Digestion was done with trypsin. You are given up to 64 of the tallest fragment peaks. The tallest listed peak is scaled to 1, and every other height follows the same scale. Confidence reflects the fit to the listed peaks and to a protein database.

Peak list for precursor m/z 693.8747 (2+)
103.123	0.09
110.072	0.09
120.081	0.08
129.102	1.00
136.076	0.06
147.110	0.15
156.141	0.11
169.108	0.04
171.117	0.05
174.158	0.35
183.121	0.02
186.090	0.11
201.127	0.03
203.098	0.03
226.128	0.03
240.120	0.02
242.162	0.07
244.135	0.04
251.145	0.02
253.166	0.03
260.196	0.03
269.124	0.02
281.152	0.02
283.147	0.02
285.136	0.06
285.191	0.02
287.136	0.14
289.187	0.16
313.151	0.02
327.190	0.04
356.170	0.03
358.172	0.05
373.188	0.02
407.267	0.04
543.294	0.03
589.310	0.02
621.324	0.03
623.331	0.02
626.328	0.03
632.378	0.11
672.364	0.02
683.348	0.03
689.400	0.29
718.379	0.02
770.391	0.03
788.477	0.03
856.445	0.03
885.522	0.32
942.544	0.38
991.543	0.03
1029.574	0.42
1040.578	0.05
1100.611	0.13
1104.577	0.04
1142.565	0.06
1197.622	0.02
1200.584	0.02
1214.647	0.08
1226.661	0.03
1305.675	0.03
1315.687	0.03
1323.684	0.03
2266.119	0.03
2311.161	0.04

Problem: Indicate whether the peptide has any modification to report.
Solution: No, none.

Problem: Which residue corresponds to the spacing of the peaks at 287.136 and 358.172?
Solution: The match is alanine (A): gap 71.036, residue mass 71.037.

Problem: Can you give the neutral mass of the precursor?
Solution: Mass (neutral) 1385.735 Da, computed as (m/z − 1.00728) × 2.

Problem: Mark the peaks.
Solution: 120.081 = imm F | 129.102 = y1-H2O | 260.196 = y2 | 269.124 = b3-H2O | 287.136 = b3 | 313.151 = internal ASGP | 358.172 = b4 | 373.188 = internal PQF | 407.267 = y3 | 626.328 = internal PVGPQF | 632.378 = y5 | 689.400 = y6 | 885.522 = y8 | 942.544 = y9 | 1029.574 = y10 | 1100.611 = y11 | 1197.622 = y12-NH3 | 1214.647 = y12

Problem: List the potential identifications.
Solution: TANASGPVGPQFLK
Certainty: very strong
Alternative assignments: none

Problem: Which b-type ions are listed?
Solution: b3 and b4.

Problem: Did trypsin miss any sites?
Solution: The peptide contains none.

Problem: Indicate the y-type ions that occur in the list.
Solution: y2, y3, y5, y6, y8, y9, y10, y11 and y12.